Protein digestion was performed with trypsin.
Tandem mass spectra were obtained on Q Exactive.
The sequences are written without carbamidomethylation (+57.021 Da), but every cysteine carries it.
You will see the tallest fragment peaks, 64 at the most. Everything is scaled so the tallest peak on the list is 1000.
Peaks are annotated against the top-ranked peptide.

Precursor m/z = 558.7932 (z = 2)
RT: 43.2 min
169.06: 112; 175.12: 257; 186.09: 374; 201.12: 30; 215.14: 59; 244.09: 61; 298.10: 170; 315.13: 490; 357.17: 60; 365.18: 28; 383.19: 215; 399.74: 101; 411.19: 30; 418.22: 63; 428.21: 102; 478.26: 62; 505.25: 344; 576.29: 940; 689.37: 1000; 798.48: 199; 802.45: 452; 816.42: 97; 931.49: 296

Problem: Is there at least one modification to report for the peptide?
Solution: No.

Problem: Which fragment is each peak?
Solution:
175.12  y1
418.22  y3
505.25  y4
576.29  y5
689.37  y6
802.45  y7
931.49  y8
186.09  b2
315.13  b3
428.21  b4
169.06  b2-NH3
298.10  b3-NH3
411.19  b4-NH3
244.09  int(NE)
357.17  int(NEL)

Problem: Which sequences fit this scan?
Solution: {"ANELLASGWR": "very strong"}

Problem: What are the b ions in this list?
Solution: b2, b3 and b4.

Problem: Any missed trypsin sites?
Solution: Count: 0.

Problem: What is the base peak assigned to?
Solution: mz=689.37; ion=y6; description=the last 6 residues (LASGWR), charge 1+